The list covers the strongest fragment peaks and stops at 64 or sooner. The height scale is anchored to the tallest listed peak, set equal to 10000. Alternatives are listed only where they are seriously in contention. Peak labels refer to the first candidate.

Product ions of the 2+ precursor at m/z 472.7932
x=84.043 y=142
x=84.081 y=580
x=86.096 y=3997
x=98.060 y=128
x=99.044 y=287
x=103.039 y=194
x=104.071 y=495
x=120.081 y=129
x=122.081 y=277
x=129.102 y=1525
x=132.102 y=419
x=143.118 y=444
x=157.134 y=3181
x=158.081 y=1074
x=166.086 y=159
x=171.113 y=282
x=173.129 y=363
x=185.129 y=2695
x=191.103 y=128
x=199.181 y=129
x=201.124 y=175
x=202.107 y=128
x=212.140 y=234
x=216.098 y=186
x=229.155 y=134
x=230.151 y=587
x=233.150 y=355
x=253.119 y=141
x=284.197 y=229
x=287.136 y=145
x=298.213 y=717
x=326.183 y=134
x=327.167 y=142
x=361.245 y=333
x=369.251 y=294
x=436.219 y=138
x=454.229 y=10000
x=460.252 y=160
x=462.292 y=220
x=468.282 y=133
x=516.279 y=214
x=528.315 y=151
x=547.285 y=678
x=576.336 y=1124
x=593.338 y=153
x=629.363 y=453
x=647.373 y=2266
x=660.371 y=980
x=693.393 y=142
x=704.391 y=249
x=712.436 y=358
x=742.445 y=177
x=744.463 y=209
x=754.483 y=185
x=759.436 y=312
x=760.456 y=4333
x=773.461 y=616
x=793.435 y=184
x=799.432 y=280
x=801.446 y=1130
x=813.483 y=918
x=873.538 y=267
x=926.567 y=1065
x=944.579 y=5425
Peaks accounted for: 132.102 y1 +L; 233.150 y2 +T; 361.245 y3 +K; 462.292 y4 +T; 576.336 y5 +N; 647.373 y6 +A; 760.456 y7 +L; 873.538 y8 +L; 185.129 b2 +AL; 298.213 b3 +L; 369.251 b4 +A; 712.436 b7 +NTK; 813.483 b8 +T; 629.363 y6-H2O; 742.445 y7-H2O; 157.134 a2; 944.579 parent; 212.140 TK-H2O internal; 216.098 NT internal; 230.151 TK internal; 287.136 ANT internal; 84.081 imm K-NH3; 86.096 imm L/I
Call: ALLANTKTL, 0.99
Modifications: none
Error: +1.7 ppm
Cleavages seen: 8 of 8
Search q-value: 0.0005

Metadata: The sample material stems from Homo sapiens. Sample details: run type: fraction series; strain: SK-N-MC expressing HLA-A*02:01; material: cells; health: Ewing sarcoma; treatment: untreated; extract: HLA class I peptides (bb7.2 immunoprecipitation); fraction: 8. Peptides analyzed as is, no protease digest. The mass spectrometer was Orbitrap Fusion.